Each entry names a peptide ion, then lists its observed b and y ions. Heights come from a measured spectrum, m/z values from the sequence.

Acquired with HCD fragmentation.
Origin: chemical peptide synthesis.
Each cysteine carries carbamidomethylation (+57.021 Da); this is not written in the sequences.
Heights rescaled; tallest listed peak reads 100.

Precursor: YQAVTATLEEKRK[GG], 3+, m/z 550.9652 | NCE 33
261.156 5 y1
292.129 46 b2
337.701 3 y4^2
363.166 15 b3
402.222 2 y5^2
417.257 8 y2
458.764 8 y6^2
462.235 1 b4
509.288 24 y7^2
544.807 26 y8^2
545.352 12 y3
595.330 77 y9^2
644.865 34 y10^2
674.394 20 y4
680.383 100 y11^2
744.412 10 y12^2
803.437 33 y5
916.521 23 y6
1017.569 26 y7
1088.606 14 y8
1189.654 16 y9
1288.722 1 y10

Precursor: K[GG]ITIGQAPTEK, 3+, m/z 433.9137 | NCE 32
147.113 14 y1
229.142 1 b3^2
237.632 22 y4^2
273.150 3 y5^2
276.155 17 y2
314.195 2 b5^2
356.229 17 b2
377.203 22 y3
457.277 56 b3
474.256 100 y4
545.293 47 y5
570.361 18 b4
627.382 16 b5
673.352 6 y6
730.373 39 y7
755.441 10 b6
843.457 6 y8
944.505 1 y9

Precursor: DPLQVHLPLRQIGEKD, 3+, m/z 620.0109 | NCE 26
134.045 12 y1
213.087 10 b2
262.140 21 y2
326.171 26 b3
391.182 7 y3
454.230 29 b4
528.296 71 y9^2
553.298 36 b5
584.838 50 y10^2
585.343 36 b10^2
653.367 100 y11^2
690.357 19 b6
702.902 55 y12^2
766.931 52 y13^2
798.946 43 b14^2
803.441 26 b7
823.473 31 y14^2
1055.584 17 y9

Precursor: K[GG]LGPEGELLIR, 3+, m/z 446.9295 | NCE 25
175.119 17 y1
201.147 5 y3^2
255.655 5 b4^2
257.689 17 y4^2
288.203 43 y2
320.177 6 b5^2
348.687 4 b6^2
350.721 2 y6^2
356.229 13 b2
401.287 100 y3
413.251 24 b3
463.769 9 y8^2
469.751 4 b8^2
492.280 7 y9^2
510.303 5 b4
514.371 84 y4
639.346 29 b5
643.414 11 y5
696.367 29 b6
700.435 33 y6
825.410 52 b7
829.478 7 y7
938.494 14 b8

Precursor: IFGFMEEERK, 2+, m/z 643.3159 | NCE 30
147.113 9 y1
261.160 22 b2
303.214 7 y2
318.181 17 b3
411.195 5 y6^2
432.257 6 y3
465.250 3 b4
484.729 8 y7^2
513.240 37 y8^2
561.299 10 y4
586.774 61 y9^2
690.342 22 y5
821.382 34 y6
968.451 14 y7
1025.472 100 y8
1139.519 1 b9
1172.541 21 y9

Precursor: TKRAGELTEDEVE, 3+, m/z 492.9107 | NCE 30
148.060 100 y1
247.129 9 y2
378.722 2 b7^2
429.246 8 b8^2
493.767 38 b9^2
514.310 2 b5
551.280 69 b10^2
615.802 75 b11^2
643.352 8 b6
665.336 14 b12^2
756.436 9 b7
986.527 5 b9
1101.553 6 b10
1230.596 12 b11

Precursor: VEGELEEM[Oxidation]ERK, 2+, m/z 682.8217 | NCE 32
147.113 25 y1
229.118 100 b2
286.140 25 b3
303.214 18 y2
415.182 20 b4
475.734 14 y7^2
528.266 4 b5
540.255 13 y8^2
568.766 71 y9^2
579.292 17 y4
633.288 52 y10^2
708.334 37 y5
837.377 56 y6
950.461 47 y7
1079.504 10 y8
1136.525 69 y9
1218.531 6 b10
1265.568 16 y10

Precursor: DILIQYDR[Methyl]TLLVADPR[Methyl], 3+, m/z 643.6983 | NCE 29
189.135 2 y1
229.118 23 b2
286.187 100 y2
342.202 22 b3
455.286 3 b4
472.251 3 y4
516.280 1 b8^2
566.803 2 b9^2
571.320 6 y5
623.346 1 b10^2
673.875 4 y11^2
684.404 8 y6
737.904 14 y12^2
794.446 9 y13^2
850.988 7 y14^2
1132.600 4 b9
1245.684 4 b10
1358.768 2 b11

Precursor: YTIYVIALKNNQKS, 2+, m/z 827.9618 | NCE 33
234.145 35 y2
265.118 100 b2
378.202 82 b3
451.756 4 y8^2
476.246 16 y4
508.298 10 y9^2
541.266 43 b4
557.833 8 y10^2
590.289 41 y5
639.364 20 y11^2
640.334 20 b5
695.906 10 y12^2
718.384 53 y6
746.430 6 y13^2
824.455 6 b7
831.468 49 y7
902.505 86 y8
1015.589 100 y9
1114.658 51 y10
1277.721 43 y11
1390.805 8 y12
1421.779 2 b12

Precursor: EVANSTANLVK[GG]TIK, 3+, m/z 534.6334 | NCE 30
147.113 23 y1
229.118 14 b2
260.197 9 y2
300.155 2 b3
302.195 2 y4^2
351.729 10 y5^2
361.245 29 y3
408.271 6 y6^2
414.198 1 b4
465.293 6 y7^2
500.811 10 y8^2
501.230 2 b5
551.335 7 y9^2
594.851 15 y10^2
602.278 2 b6
603.382 100 y4
651.872 11 y11^2
673.315 3 b7
687.391 15 y12^2
702.451 84 y5
787.358 6 b8
815.535 29 y6
900.442 3 b9
929.578 46 y7
1000.615 26 y8
1101.663 9 y9
1188.695 6 y10

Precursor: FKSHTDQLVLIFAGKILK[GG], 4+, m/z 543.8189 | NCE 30
261.156 19 y1
276.171 3 b2
358.672 4 b6^2
372.242 2 y6^2
374.240 15 y2
422.701 8 b7^2
445.777 6 y7^2
479.243 43 b8^2
487.324 5 y3
500.262 2 b4
528.777 83 b9^2
585.319 100 b10^2
600.345 1 b16^3
615.419 19 y4
638.040 1 b17^3
641.861 41 b11^2
672.440 27 y5
715.396 7 b12^2
743.477 35 y6
750.914 2 b13^2
779.425 2 b14^2
843.472 3 b15^2
844.395 4 b7
890.546 28 y7
900.014 6 b16^2
956.556 1 b17^2
957.479 11 b8
1003.630 6 y8
1056.547 12 b9
1169.631 11 b10

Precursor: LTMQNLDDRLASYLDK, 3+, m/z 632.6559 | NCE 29
147.113 5 y1
215.139 16 b2
262.140 6 y2
375.224 3 y3
483.274 2 y8^2
538.287 1 y4
540.788 15 y9^2
588.281 1 b5
598.301 6 y10^2
625.319 3 y5
654.843 7 y11^2
696.356 2 y6
711.865 31 y12^2
775.894 38 y13^2
841.414 100 y14^2
891.938 55 y15^2
965.541 2 y8
1080.568 2 y9
1195.595 1 y10